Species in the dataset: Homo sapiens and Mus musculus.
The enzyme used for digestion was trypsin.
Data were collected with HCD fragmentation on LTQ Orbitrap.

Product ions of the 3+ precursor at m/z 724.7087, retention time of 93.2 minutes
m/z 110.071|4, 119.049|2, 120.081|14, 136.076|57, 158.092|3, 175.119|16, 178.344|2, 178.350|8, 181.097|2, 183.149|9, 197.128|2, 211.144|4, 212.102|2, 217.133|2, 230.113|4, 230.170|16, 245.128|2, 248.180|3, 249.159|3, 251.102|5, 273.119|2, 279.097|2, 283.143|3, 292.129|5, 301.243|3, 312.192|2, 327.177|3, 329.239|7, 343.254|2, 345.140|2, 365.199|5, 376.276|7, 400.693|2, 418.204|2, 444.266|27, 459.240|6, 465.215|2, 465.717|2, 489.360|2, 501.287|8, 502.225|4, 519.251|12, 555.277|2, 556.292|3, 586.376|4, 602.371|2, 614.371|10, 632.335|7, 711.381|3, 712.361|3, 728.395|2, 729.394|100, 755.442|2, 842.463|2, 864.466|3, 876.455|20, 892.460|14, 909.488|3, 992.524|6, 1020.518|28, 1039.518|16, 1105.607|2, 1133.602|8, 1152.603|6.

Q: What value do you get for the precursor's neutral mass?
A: 2171.104 Da. Working: subtract the proton mass 1.00728 from the m/z, then multiply by 3.

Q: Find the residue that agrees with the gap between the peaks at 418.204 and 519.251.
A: Taking the difference yields 101.047, in agreement with threonine (T), residue mass 101.048.

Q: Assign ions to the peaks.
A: 175.119 y1, 418.204 y3, 519.251 y4, 632.335 y5, 365.199 y6++, 876.455 y7, 1039.518 y8, 1152.603 y9, 329.239 b1, 444.266 b2, 501.287 b3, 614.371 b4, 729.394 b5, 892.460 b6, 1020.518 b7, 1133.602 b8, 158.092 y1-NH3, 273.119 y2-NH3, 502.225 y4-NH3, 711.381 b5-H2O, 301.243 a1, 586.376 a4, 864.466 a6, 992.524 a7, 1105.607 a8, 183.149 internal PI-CO, 211.144 internal PI, 212.102 internal TQ-H2O, 217.133 internal FP-CO, 230.113 internal TQ, 245.128 internal FP, 251.102 internal DY-CO, 279.097 internal DY, 292.129 internal YQ, 312.192 internal PIT, 345.140 internal TQD, 555.277 internal PITQD, 120.081 Imm-F, 136.076 Imm-Y, 230.170 whole tag

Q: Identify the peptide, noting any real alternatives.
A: [TMT6plex]-VN[Deamidated]GIDYQLYFPITQDR
Posterior probability: 99%